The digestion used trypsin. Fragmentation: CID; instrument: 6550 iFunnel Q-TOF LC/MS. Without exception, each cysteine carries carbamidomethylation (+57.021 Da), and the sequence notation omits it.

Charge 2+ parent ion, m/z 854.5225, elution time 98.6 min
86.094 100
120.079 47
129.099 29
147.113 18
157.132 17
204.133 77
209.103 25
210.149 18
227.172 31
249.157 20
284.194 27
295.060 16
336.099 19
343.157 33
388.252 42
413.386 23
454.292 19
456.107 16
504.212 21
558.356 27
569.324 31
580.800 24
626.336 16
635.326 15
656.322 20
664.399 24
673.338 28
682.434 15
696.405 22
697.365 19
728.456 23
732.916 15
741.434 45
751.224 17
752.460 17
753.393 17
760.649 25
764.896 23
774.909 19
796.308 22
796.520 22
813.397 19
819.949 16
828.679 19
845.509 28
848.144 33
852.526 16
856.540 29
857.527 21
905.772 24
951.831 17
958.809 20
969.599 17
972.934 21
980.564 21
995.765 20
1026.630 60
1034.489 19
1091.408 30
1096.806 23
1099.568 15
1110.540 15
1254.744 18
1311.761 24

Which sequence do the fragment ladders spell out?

The precursor, m/z 854.5225 with charge state 2+, has neutral mass 1707.030 Da.

With water plus a proton (19.018) as the starting point, the y ladder from the C-terminus reads:
y1 147.113: +128.095 = K
y2 204.133: +57.020 = G
y4 388.252: +184.119 = possibly A + L/I
y6 558.356: +170.104 = possibly A + V, or G + L/I
y8 728.456: +170.100 = possibly A + V, or G + L/I
y10 969.599: +241.143 = possibly L/I + Q
y11 1026.630: +57.031 = G
y13 1254.744: +228.114 = possibly D + L/I, or E + V
y14 1311.761: +57.017 = G
Last y -> MH+ (whole peptide): 396.28 = residues not identified by this step

b series | from N-terminus | start H+ (1.007):
b2 227.172: +226.165 = possibly L/I + L/I
b3 284.194: +57.022 = G
b5 454.292: +170.098 = possibly A + V, or G + L/I
b6 569.324: +115.032 = D
b ion 852.526: +283.202 = residues not identified by this step

Between the cleavages of b 284.194 and y 1311.761, by the precursor mass: 113.09 = L/I
Between the cleavages of b 569.324 and y 1026.630, by the precursor mass: 113.09 = L/I
Between the cleavages of b 852.526 and y 969.599, by the precursor mass: 113.08 = L/I
Between the cleavages of b 852.526 and y 728.456, by the precursor mass: 128.06 = Q

From these steps alone: {226.165}GLGDLGLQ{170.100}{170.104}{184.119}GK. Any L could be I.

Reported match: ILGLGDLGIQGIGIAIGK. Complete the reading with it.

226.165: IL, 226.168 by calculation
170.100: GI, 170.106 by calculation
170.104: GI, 170.106 by calculation
184.119: AI, 184.121 by calculation
The peptide's calculated mass is 1707.029 Da.

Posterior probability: 0.99
Peak annotations:
mz,ion
86.09,imm L/I
204.13,y2
1026.63,y11
741.43,y16²⁺
388.25,y4
343.16,internal GLGD
227.17,b2
569.32,b6
856.54,y9
845.51,precursor-H2O²⁺
284.19,b3
558.36,y6
1311.76,y14
664.40,b7-H2O
728.46,y8
980.56,b10
454.29,b5
1254.74,y13
147.11,y1
969.60,y10
852.53,b9
732.92,y16-NH3²⁺